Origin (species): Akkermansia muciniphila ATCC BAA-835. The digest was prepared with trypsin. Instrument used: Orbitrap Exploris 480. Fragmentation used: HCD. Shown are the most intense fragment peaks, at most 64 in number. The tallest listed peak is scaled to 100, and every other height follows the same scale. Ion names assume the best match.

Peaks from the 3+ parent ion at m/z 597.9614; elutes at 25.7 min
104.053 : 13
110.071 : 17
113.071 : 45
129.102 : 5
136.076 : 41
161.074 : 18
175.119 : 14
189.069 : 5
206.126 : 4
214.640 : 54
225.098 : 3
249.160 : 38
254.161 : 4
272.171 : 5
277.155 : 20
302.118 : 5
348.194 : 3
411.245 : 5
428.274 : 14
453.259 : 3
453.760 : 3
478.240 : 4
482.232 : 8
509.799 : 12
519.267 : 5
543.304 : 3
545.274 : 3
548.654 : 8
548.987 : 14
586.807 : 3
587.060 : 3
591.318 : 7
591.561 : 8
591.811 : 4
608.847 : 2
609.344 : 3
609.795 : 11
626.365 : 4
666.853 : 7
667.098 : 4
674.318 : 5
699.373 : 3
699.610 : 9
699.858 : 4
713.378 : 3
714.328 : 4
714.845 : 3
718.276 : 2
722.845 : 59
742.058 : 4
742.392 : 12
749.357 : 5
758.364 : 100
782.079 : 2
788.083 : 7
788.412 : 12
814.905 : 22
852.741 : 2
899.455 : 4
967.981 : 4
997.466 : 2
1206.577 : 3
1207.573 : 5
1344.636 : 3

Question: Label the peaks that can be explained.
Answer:
| m/z | ion |
|---|---|
| 758.364 | y13++ |
| 722.845 | y12++ |
| 136.076 | Imm-Y |
| 249.160 | a2 |
| 814.905 | y14++ |
| 277.155 | b2 |
| 609.795 | y10++ |
| 482.232 | y12+++ |
| 519.267 | y4 |
| 674.318 | y11++ |
| 749.357 | y13-H2O++ |
| 714.328 | y12-NH3++ |
| 348.194 | b3 |
| 545.274 | y9++ |

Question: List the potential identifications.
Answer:
- YLAPEEREAVDRAWS, 99%